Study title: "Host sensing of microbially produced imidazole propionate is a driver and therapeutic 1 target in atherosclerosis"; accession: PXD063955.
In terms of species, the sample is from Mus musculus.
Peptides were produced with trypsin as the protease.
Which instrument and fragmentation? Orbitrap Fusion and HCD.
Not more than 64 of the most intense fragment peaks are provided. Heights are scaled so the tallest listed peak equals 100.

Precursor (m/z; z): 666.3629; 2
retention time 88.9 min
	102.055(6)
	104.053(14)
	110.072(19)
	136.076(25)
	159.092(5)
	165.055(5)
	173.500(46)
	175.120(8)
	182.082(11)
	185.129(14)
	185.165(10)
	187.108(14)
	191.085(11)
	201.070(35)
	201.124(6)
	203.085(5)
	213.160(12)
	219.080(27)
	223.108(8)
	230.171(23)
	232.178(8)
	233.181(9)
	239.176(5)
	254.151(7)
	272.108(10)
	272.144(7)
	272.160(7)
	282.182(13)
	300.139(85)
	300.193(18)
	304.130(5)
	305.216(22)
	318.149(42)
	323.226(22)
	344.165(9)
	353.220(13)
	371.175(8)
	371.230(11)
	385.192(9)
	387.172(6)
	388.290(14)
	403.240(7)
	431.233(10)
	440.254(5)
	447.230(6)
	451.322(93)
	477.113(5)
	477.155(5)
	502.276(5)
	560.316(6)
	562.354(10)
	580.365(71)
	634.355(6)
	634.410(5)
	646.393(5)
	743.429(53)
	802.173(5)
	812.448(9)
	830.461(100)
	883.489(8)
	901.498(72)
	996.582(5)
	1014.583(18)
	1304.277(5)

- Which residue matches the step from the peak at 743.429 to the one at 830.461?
  The peaks are 87.032 apart, matching serine (S) with residue mass 87.032.

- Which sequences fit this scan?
  MSVLASYEK[+304.2071] [almost certain, 99%]

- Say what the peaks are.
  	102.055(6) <Imm-E>
	104.053(14) <Imm-M>
	110.072(19) <?>
	136.076(25) <Imm-Y>
	159.092(5) <?>
	165.055(5) <?>
	173.500(46) <?>
	175.120(8) <?>
	182.082(11) <?>
	185.129(14) <int. LA>
	185.165(10) <int. VL-CO>
	187.108(14) <int. SV>
	191.085(11) <a2>
	201.070(35) <b2-H2O>
	201.124(6) <?>
	203.085(5) <?>
	213.160(12) <int. VL>
	219.080(27) <b2>
	223.108(8) <?>
	230.171(23) <?>
	232.178(8) <?>
	233.181(9) <?>
	239.176(5) <?>
	254.151(7) <int. LAS-H2O>
	272.108(10) <?>
	272.144(7) <?>
	272.160(7) <int. LAS>
	282.182(13) <int. SVL-H2O>
	300.139(85) <b3-H2O>
	300.193(18) <int. SVL>
	304.130(5) <?>
	305.216(22) <tag ion>
	318.149(42) <b3>
	323.226(22) <?>
	344.165(9) <?>
	353.220(13) <?>
	371.175(8) <?>
	371.230(11) <int. SVLA>
	385.192(9) <?>
	387.172(6) <?>
	388.290(14) <?>
	403.240(7) <a4>
	431.233(10) <b4>
	440.254(5) <?>
	447.230(6) <?>
	451.322(93) <y1>
	477.113(5) <?>
	477.155(5) <?>
	502.276(5) <b5>
	560.316(6) <?>
	562.354(10) <y2-H2O>
	580.365(71) <y2>
	634.355(6) <?>
	634.410(5) <?>
	646.393(5) <?>
	743.429(53) <y3>
	802.173(5) <?>
	812.448(9) <y4-H2O>
	830.461(100) <y4>
	883.489(8) <y5-H2O>
	901.498(72) <y5>
	996.582(5) <?>
	1014.583(18) <y6>
	1304.277(5) <?>

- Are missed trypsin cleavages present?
  None.